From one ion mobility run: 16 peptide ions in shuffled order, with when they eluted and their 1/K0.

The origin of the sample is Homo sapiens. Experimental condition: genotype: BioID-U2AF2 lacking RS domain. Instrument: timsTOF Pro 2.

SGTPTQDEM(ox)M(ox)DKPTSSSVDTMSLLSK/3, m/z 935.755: 58.7 min, 1/K0 1.044
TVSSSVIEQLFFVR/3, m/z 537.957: 97.0 min, 1/K0 0.823
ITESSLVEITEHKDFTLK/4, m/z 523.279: 69.1 min, 1/K0 0.832
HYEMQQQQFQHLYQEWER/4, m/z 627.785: 67.0 min, 1/K0 0.902
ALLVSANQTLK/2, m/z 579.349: 55.2 min, 1/K0 0.958
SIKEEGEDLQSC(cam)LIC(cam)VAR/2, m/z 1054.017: 67.6 min, 1/K0 1.213
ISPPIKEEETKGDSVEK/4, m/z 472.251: 35.6 min, 1/K0 0.857
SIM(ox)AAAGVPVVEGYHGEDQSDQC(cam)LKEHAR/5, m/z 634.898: 53.3 min, 1/K0 0.923
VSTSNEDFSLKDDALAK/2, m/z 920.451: 55.9 min, 1/K0 1.161
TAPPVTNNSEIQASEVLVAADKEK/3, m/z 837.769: 65.6 min, 1/K0 1.100
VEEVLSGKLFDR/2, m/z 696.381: 66.6 min, 1/K0 1.003
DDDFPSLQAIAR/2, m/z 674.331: 76.3 min, 1/K0 0.975
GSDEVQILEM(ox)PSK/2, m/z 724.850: 54.7 min, 1/K0 1.006
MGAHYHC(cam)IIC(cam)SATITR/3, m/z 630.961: 46.8 min, 1/K0 0.899
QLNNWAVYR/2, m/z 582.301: 55.7 min, 1/K0 0.940
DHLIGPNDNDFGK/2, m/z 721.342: 47.5 min, 1/K0 1.011